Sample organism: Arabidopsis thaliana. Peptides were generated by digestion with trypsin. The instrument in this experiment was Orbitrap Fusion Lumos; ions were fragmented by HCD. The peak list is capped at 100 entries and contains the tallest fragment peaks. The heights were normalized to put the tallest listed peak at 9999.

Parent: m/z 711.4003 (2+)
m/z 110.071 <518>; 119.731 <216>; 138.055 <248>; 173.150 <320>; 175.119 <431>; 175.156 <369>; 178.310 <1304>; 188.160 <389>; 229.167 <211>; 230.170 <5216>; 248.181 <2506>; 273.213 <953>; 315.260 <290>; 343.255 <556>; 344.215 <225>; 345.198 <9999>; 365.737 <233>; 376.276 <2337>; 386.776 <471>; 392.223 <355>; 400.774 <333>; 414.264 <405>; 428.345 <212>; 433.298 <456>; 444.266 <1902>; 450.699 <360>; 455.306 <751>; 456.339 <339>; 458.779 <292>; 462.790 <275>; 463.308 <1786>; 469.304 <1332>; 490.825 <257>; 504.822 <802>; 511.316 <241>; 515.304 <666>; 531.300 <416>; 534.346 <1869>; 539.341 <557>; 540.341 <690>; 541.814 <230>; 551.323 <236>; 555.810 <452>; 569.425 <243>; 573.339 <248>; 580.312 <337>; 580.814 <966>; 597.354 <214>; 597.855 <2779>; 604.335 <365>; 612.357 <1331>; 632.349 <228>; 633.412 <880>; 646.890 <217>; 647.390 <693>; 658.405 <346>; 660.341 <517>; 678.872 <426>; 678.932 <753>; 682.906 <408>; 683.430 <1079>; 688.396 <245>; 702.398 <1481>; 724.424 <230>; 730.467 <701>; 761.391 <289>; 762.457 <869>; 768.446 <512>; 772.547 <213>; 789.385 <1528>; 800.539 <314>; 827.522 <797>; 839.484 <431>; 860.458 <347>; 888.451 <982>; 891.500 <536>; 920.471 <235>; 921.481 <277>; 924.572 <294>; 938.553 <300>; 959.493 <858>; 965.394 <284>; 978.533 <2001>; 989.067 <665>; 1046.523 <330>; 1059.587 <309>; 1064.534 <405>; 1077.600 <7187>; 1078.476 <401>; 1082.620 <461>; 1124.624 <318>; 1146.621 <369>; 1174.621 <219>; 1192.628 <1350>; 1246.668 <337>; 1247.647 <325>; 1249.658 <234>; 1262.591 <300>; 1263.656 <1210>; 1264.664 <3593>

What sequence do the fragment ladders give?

For the precursor at m/z 711.4003 in charge state 2+, the neutral mass is 1420.786 Da.

We read the y series from the C-terminus, starting from water plus a proton (19.018):
y1 376.276: +357.258 = K(+229.16)
y2 463.308: +87.032 = S
y3 534.346: +71.038 = A
y4 633.412: +99.066 = V
y5 762.457: +129.045 = E
y6 891.500: +129.043 = E
y7 978.533: +87.033 = S
y8 1077.600: +99.067 = V
Last y ion to whole peptide (MH+): 344.19 = possibly D, after taking off the terminal +229.16

b series, N-terminal end first, starting from the mass of a proton (1.007):
b1 345.198: +344.191 = possibly D, after taking off the terminal +229.16
b2 444.266: +99.068 = V
b3 531.300: +87.034 = S
b4 660.341: +129.041 = E
b5 789.385: +129.044 = E
b6 888.451: +99.066 = V
b7 959.493: +71.042 = A
b8 1046.523: +87.030 = S
Delta mass, final b ion to full peptide (MH+ minus water): 357.26 = K(+229.16)

Partial sequence: [344.191 Da]VSEEVASK(tmt).

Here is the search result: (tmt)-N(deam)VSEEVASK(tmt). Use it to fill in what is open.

(tmt)-N(deam) weighs 344.190, for the gap of 344.191.
The whole peptide comes to 1420.782 Da, against 1420.786 measured.

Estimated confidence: 99%
Annotation: whole tag (230.170) | b1 (345.198) | y1 (376.276) | b2 (444.266) | y2 (463.308) | b3 (531.300) | y3 (534.346) | a4 (632.349) | y4 (633.412) | b4 (660.341) | parent-H2O(2+) (702.398) | a5 (761.391) | y5 (762.457) | b5 (789.385) | a6 (860.458) | b6 (888.451) | y6 (891.500) | b7 (959.493) | y7 (978.533) | b8 (1046.523) | y8-H2O (1059.587) | y8 (1077.600)